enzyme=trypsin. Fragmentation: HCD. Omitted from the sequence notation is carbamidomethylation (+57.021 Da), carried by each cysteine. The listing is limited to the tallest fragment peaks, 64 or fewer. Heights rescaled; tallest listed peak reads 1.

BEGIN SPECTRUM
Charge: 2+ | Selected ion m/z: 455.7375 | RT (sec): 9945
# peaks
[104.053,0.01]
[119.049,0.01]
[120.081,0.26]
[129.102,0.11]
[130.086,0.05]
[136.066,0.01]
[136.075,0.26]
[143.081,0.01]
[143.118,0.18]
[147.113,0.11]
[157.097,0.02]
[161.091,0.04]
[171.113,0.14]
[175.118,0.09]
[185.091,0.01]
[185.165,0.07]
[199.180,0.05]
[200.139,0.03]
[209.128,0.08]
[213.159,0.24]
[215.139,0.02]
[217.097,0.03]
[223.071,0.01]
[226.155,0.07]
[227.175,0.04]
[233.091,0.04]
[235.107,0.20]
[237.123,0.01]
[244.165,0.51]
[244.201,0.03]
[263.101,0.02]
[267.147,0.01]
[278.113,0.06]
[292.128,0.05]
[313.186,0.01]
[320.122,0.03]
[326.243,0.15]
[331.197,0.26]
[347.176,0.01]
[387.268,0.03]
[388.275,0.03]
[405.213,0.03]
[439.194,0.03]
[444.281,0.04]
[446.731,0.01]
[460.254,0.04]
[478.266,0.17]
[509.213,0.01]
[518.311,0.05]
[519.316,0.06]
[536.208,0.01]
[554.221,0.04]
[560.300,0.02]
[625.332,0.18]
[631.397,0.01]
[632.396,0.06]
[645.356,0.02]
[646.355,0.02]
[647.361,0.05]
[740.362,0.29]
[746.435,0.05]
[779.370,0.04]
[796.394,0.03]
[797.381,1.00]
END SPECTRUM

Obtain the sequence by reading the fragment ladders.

With m/z 455.7375 and charge 2+, the precursor has a neutral mass of 909.460 Da.

y-ion ladder, read starting at the C-terminus, from H2O plus a proton (19.018):
y1 147.113: +128.095 = K
y2 244.165: +97.052 = P
y3 331.197: +87.032 = S
y4 478.266: +147.069 = F
y5 625.332: +147.066 = F
y6 740.362: +115.030 = perhaps D
y7 797.381: +57.019 = G
From the final y ion to the whole peptide (MH+): 113.09 = L/I

Sequence with mass gaps: LG(115.030 Da)FFSPK. L is written for L/I.

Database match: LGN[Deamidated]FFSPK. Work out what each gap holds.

- N[Deamidated]: calculated 115.027, observed 115.030
The peptide's calculated mass is 909.460 Da.

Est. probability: 0.99
Matched peaks:
120.081,Imm-F
129.102,y1-H2O
130.086,y1-NH3
143.118,a2
147.113,y1
157.097,SP-CO internal
171.113,b2
185.091,SP internal
217.097,FS-H2O internal
226.155,y2-H2O
235.107,FS internal
244.165,y2
263.101,N[Deamidated]F internal
313.186,y3-H2O
320.122,GN[Deamidated]F internal
331.197,y3
446.731,precursor-H2O++
460.254,y4-H2O
478.266,y4
625.332,y5
740.362,y6
779.370,y7-H2O
797.381,y7